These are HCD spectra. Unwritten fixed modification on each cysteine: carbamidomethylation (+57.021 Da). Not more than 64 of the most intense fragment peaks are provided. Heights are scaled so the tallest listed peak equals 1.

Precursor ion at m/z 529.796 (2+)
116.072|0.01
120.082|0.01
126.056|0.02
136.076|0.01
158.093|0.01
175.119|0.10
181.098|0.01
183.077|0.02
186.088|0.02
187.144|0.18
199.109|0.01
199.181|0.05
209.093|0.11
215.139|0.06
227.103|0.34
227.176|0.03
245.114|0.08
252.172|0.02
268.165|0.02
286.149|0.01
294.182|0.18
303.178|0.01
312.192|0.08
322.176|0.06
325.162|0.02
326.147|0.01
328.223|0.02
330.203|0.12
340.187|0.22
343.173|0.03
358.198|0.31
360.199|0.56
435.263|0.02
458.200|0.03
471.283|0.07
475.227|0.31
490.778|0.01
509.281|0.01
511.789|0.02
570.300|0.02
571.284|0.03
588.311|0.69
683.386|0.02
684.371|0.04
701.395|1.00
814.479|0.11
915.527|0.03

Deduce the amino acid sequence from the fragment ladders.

Precursor m/z = 529.796, charge = 2+, neutral mass = 1057.577 Da.

y series, C-terminal residue first, counted from water plus a proton (19.018):
y1 175.119: +156.101 = R
y2 303.178: +128.059 = Q
y3 360.199: +57.021 = G
y4 475.227: +115.028 = D
y5 588.311: +113.084 = L/I
y6 701.395: +113.084 = L/I
y7 814.479: +113.084 = L/I
y8 915.527: +101.048 = T
What remains between the final y ion and the whole peptide (MH+)? 143.06 = T with the terminal +42.01

For the b series, read from the N-terminus and start from a proton (1.007):
b2 245.114: +244.107 = tentatively F + P, or L/I + M, or M(+15.99) + P, order unknown
b3 358.198: +113.084 = L/I
b4 471.283: +113.085 = L/I

We match the spectrum to (ac)-TTILLDGQR, calculated mass 1057.577 Da. Telling L from I takes more than these masses.

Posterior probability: 99%
Fragment ions: a1 116.072, y1-NH3 158.093, y1 175.119, int(GQ) 186.088, int(TI-CO) 187.144, int(IL-CO) 199.181, int(TI) 215.139, b2-H2O 227.103, int(IL) 227.176, b2 245.114, y2-NH3 286.149, y2 303.178, int(TIL) 328.223, a3 330.203, b3-H2O 340.187, y3-NH3 343.173, b3 358.198, y3 360.199, y4-NH3 458.200, b4 471.283, y4 475.227, y5-H2O 570.300, y5-NH3 571.284, y5 588.311, y6-H2O 683.386, y6-NH3 684.371, y6 701.395, y7 814.479, y8 915.527